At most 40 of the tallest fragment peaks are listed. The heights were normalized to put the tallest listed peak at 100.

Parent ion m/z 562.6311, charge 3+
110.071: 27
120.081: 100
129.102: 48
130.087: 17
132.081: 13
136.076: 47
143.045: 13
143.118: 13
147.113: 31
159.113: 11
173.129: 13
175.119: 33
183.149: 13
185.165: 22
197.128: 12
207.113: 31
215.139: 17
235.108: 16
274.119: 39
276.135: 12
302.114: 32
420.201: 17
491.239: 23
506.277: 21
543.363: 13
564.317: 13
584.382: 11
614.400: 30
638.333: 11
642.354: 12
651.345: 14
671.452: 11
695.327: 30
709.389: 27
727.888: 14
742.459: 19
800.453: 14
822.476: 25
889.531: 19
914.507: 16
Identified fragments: 175.119 (y1 +R), 420.201 (y4 +MGG), 491.239 (y5 +A), 695.327 (y7 +GF), 564.317 (b5), 651.345 (b6 +S), 185.165 (a2), 276.135 (internal GFA), 110.071 (imm(H)), 120.081 (imm(F))
Possible sequences:
#1 VLVDHSIVQGFAMGGR - 0.90
Mods: none
Chemical formula: C74H120N22O21S
Calculated monoisotopic mass: 1684.8719 Da
Error: -0.3 ppm
Backbone bonds with an ion: 6 of 15
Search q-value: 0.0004
Measured neutral mass: 1684.871 Da
Order taken from the database: V1-H5, I7-Q9, G10-F11, M13-G15
Looks chimeric with: AYFQAAIALR, 2+, precursor 562.32. Ions: 235.108 (b2), 543.363 (y5), 614.400 (y6), 742.459 (y7), 889.531 (y8)

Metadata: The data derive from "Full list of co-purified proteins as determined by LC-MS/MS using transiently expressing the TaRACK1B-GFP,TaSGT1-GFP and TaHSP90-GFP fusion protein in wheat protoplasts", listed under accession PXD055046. Sample origin: Triticum aestivum. Sample conditions: material: protoplasts; genotype: transient expression of TaSGT1-GFP; treatment: bait TaSGT1-GFP; time: 16 h after transfection; extract: immunoprecipitation eluate. Enzymatic digestion was performed using trypsin. Fragmentation used: HCD.